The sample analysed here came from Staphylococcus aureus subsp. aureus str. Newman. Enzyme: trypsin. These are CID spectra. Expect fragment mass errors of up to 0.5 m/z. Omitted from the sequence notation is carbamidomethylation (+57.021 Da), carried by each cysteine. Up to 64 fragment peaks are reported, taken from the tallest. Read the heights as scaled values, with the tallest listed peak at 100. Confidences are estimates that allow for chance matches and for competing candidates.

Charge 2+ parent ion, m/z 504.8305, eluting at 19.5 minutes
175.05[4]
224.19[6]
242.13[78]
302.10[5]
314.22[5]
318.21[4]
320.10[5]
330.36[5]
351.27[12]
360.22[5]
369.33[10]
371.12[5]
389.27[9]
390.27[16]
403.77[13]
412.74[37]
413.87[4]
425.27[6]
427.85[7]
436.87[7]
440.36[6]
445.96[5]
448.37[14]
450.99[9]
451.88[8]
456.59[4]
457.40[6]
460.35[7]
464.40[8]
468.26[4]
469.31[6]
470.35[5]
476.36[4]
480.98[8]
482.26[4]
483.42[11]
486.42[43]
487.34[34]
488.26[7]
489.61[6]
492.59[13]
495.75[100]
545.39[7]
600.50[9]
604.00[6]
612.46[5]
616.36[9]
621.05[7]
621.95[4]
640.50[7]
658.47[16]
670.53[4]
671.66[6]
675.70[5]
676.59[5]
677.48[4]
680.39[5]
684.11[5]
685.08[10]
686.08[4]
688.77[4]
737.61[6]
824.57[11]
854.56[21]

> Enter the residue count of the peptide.
9 residues.

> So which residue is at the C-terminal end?
Residue: lysine (K).

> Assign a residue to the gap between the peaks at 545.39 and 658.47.
The spacing of 113.08 matches leucine or isoleucine (L/I), whose residue mass is 113.08.

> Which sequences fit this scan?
{"LASHK(+8)LPVK(+8)": "confident, 99%"}

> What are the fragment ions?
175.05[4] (none)
224.19[6] (none)
242.13[78] (none)
302.10[5] (none)
314.22[5] (none)
318.21[4] (none)
320.10[5] (none)
330.36[5] (none)
351.27[12] (y(3))
360.22[5] (none)
369.33[10] (y(6)++ or b(7)-H2O++)
371.12[5] (none)
389.27[9] (none)
390.27[16] (none)
403.77[13] (y(7)-H2O++)
412.74[37] (y(7)++)
413.87[4] (none)
425.27[6] (none)
427.85[7] (none)
436.87[7] (none)
440.36[6] (none)
445.96[5] (none)
448.37[14] (y(8)++)
450.99[9] (none)
451.88[8] (none)
456.59[4] (none)
457.40[6] (none)
460.35[7] (none)
464.40[8] (y(4))
468.26[4] (none)
469.31[6] (none)
470.35[5] (none)
476.36[4] (none)
480.98[8] (none)
482.26[4] (none)
483.42[11] (none)
486.42[43] (none)
487.34[34] (none)
488.26[7] (none)
489.61[6] (none)
492.59[13] (none)
495.75[100] (prec-H2O++)
545.39[7] (b(5))
600.50[9] (y(5))
604.00[6] (none)
612.46[5] (none)
616.36[9] (none)
621.05[7] (none)
621.95[4] (none)
640.50[7] (b(6)-H2O)
658.47[16] (b(6))
670.53[4] (none)
671.66[6] (none)
675.70[5] (none)
676.59[5] (none)
677.48[4] (none)
680.39[5] (none)
684.11[5] (none)
685.08[10] (none)
686.08[4] (none)
688.77[4] (none)
737.61[6] (none)
824.57[11] (y(7))
854.56[21] (b(8))

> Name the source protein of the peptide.
Large ribosomal subunit protein uL16 (rplP, A6QJ85), residues 120 to 128.